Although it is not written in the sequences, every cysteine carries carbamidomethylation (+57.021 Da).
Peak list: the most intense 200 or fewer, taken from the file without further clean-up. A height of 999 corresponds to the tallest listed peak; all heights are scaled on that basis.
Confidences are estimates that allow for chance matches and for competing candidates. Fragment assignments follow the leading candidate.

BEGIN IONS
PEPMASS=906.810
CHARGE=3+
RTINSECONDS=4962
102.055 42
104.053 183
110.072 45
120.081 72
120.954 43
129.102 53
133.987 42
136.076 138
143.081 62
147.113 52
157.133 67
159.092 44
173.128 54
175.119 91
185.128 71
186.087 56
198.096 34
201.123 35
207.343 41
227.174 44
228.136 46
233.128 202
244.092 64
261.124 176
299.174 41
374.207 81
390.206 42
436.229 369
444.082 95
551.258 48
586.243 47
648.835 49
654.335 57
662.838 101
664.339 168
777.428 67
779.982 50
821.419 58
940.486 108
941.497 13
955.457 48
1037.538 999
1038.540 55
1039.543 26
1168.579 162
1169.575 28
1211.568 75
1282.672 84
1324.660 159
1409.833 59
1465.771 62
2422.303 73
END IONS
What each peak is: 175.119: y1, 436.229: y3, 551.258: y4, 664.339: y5, 777.428: y6, 940.486: y7, 1037.538: y8, 1168.579: y9, 1465.771: y12, 228.136: b3, 955.457: b10, 1324.660: b14, 662.838: b14 2+, 157.133: int(LA-CO), 173.128: int(VT-CO), 185.128: int(LA), 186.087: int(AN), 201.123: int(VT), 227.174: int(IL), 233.128: int(PY-CO), 244.092: int(GGE), 261.124: int(PY), 374.207: int(PYI), 102.055: E immonium, 104.053: M immonium, 110.072: H immonium, 120.081: F immonium, 136.076: Y immonium, 941.497: y7 iso1, 1038.540: y8 iso1, 1039.543: y8 iso2, 1169.575: y9 iso1
Call: IGGEFGVTHGLANAILMPYIIDFNR
Chance of being right: 99%
PTMs: none | Explained intensity: 78% | Bonds covered: 12 of 24

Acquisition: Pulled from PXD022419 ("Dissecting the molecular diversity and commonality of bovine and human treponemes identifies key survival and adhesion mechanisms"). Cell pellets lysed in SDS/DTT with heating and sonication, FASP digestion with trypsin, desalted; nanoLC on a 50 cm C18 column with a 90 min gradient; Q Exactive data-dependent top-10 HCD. Sample details: material: cell pellet. The protein sample was treated with trypsin for digestion. Source instrument: Q Exactive.